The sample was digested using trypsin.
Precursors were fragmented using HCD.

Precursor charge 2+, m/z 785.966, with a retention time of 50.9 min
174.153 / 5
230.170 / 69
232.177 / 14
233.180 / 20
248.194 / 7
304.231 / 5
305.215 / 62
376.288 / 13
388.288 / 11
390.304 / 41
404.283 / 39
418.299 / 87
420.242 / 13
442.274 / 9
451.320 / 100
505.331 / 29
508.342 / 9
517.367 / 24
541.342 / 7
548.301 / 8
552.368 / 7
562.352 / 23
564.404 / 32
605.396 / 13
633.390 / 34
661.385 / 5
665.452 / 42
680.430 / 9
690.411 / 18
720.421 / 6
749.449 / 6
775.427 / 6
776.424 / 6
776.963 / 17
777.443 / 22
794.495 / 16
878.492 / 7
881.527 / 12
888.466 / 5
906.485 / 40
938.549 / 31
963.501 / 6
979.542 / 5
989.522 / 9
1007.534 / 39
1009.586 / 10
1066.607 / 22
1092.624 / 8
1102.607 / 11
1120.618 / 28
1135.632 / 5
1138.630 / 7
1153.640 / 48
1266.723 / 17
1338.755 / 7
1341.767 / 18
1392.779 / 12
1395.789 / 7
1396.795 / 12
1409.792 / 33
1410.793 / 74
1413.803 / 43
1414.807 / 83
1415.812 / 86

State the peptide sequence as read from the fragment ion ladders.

Precursor neutral mass is 1569.917 Da (m/z 785.966, charge state 2+).

y series from the C-terminal end, starting value H2O + H+ (19.018):
y1 451.320: +432.302 = K(+304.21)
y2 564.404: +113.084 = L/I
y3 665.452: +101.048 = T
y4 794.495: +129.043 = E
y5 881.527: +87.032 = S
y6 938.549: +57.022 = G
y7 1009.586: +71.037 = A
y8 1066.607: +57.021 = G
y9 1153.640: +87.033 = S
From the last y ion to the intact peptide (MH+): 417.28 = L/I with the terminal +304.21

b ions read from the N-terminal end; the starting point is a proton (1.007):
b1 418.299: +417.292 = L/I with the terminal +304.21
b2 505.331: +87.032 = S
b3 562.352: +57.021 = G
b4 633.390: +71.038 = A
b5 690.411: +57.021 = G
b6 777.443: +87.032 = S
b7 906.485: +129.042 = E
b8 1007.534: +101.049 = T
b9 1120.618: +113.084 = L/I
Interval from the last b ion to the full peptide (MH+ less H2O): 432.30 = K(+304.21)

So the match is (tmtpro)-LSGAGSETLK(tmtpro), and its mass works out to 1569.922 Da. The mass differences alone cannot distinguish L from I.

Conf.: firm
Identified fragments:
mz,ion
451.320,y1
564.404,y2
665.452,y3
794.495,y4
881.527,y5
938.549,y6
1009.586,y7
1066.607,y8
1153.640,y9
418.299,b1
505.331,b2
562.352,b3
633.390,b4
690.411,b5
777.443,b6
906.485,b7
1007.534,b8
1120.618,b9
1135.632,y9-H2O
989.522,b8-H2O
1102.607,b9-H2O
390.304,a1
605.396,a4
749.449,a6
878.492,a7
979.542,a8
1092.624,a9
776.963,p-H2O^2+
305.215,intact tag